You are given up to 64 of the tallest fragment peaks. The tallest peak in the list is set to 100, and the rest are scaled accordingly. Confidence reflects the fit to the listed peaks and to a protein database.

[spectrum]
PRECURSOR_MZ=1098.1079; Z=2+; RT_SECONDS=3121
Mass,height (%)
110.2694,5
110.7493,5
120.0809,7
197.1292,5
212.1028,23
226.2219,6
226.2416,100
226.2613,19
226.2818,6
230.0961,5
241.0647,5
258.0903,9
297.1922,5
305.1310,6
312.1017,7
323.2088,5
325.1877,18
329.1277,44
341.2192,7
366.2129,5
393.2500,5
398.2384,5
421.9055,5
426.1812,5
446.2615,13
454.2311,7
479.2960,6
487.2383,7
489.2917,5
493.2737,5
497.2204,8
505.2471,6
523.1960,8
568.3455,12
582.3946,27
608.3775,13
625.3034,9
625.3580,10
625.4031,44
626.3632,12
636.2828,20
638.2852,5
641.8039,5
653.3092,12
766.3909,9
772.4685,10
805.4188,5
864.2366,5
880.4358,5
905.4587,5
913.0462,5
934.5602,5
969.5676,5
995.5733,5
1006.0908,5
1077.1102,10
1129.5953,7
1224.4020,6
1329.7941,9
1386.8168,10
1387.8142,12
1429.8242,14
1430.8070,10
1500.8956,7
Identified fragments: 625.40 is y5, 772.47 is y6, 1429.82 is y13, 969.57 is y18(2+), 258.09 is b2, 329.13 is b3, 426.18 is b4, 653.31 is b6, 766.39 is b7, 880.44 is b9, 608.38 is y5-17, 523.20 is b5-17, 636.28 is b6-17, 230.10 is a2, 212.10 is int GGP, 323.21 is int PPK, 325.19 is int PNL, 341.22 is int NLL, 398.24 is int NLLG, 493.27 is int PAPNL, 120.08 is imm F
First choice: C[Carbamidomethyl]PAPNLLGGPSVFIFPPKIK[Carbamyl] (confidence 0.20) or C[Carbamidomethyl]PAPNLLGGPSVFIFPPK[Carbamyl]IK (confidence 0.20)

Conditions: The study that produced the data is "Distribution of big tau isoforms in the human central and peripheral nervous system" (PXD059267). Species: Homo sapiens. The study maps the distribution of big tau, a longer tau isoform containing exon 4a-long of MAPT, across human central and peripheral nervous tissues by mass spectrometry. These runs analyse tryptic digests of human spinal cord, sciatic nerve and brain tissue to confirm the big tau sequence. The peptides come from proteins digested with trypsin. Spectra from Orbitrap Exploris 480, fragmentation method HCD.